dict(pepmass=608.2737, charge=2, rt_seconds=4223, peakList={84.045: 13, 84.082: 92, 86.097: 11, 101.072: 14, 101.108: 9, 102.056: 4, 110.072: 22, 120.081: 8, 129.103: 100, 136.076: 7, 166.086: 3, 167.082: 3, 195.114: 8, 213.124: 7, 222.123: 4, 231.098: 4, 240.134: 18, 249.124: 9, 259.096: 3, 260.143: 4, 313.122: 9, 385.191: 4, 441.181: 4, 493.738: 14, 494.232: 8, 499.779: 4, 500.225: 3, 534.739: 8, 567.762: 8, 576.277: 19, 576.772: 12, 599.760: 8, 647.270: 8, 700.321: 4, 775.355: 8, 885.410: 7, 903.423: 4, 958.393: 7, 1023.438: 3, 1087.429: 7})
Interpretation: KEEEMKQM(ox)F - 99%
Modified residues: oxidation on M8
Share of listed intensity explained: 53%
Protein match: Septin-10 (SEPTIN10, Q9P0V9)
Protein positions: 362-370
Taxon: Homo sapiens
Order taken from the database: none
Peaks accounted for:
imm. E-H2O: 84.045
imm. K-NH3: 84.082
imm. Q: 101.072
a1: 101.108
imm. E: 102.056
imm. F: 120.081
y1: 166.086
b2-H2O: 240.134
y2-CH4SO: 249.124
y2: 313.122
y3: 441.181
p-CH4SO^2+: 576.277
p-NH3^2+: 599.760
b5: 647.270
y5: 700.321
b6: 775.355
b7-H2O: 885.410
b7: 903.423
y7: 958.393
y8-CH4SO: 1023.438
y8: 1087.429

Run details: The sample is from Homo sapiens. Sample conditions: material: glioblastoma cell line cells. Fragmented by HCD.